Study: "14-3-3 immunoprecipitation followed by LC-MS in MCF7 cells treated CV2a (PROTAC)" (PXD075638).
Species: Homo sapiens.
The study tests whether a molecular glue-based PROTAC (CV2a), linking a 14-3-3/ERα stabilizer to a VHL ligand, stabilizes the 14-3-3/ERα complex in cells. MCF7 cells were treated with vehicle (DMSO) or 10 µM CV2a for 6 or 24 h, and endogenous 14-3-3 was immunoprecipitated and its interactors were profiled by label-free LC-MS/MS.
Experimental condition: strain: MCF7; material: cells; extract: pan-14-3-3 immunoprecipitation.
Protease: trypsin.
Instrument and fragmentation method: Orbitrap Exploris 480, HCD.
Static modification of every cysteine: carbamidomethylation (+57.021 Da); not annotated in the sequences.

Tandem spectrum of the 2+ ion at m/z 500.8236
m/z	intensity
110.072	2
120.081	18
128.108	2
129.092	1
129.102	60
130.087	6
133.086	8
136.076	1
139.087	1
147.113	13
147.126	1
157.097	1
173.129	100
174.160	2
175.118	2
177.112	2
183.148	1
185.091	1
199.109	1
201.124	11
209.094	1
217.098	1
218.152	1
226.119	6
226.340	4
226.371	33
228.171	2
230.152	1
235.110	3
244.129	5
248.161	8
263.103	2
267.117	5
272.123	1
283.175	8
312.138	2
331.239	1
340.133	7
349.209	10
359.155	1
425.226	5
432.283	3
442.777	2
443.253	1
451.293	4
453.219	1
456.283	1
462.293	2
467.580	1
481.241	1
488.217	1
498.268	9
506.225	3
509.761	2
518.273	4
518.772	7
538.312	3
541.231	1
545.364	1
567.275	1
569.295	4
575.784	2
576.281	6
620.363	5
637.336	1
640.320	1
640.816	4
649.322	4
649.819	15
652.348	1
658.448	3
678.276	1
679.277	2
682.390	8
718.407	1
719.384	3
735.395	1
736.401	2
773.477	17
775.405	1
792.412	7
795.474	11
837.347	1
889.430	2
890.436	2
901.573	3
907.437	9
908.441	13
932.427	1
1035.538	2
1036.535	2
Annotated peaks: 129.102 (y1-H2O) | 773.477 (y7) | 147.113 (y1) | 201.124 (y2-NH3) | 130.087 (y1-NH3) | 451.293 (y8++) | 658.448 (y6) | 432.283 (y4) | 901.573 (y8) | 442.777 (y8-NH3++) | 228.171 (b2) | 218.152 (y2) | 456.283 (b4) | 331.239 (y3) | 545.364 (y5)
Proposed peptide: VKDLLTLAK
Assignment confidence: 90%
Other contenders: none in contention
Modifications: none | Intensity explained: 24% | Cleavages seen: 8 of 8 | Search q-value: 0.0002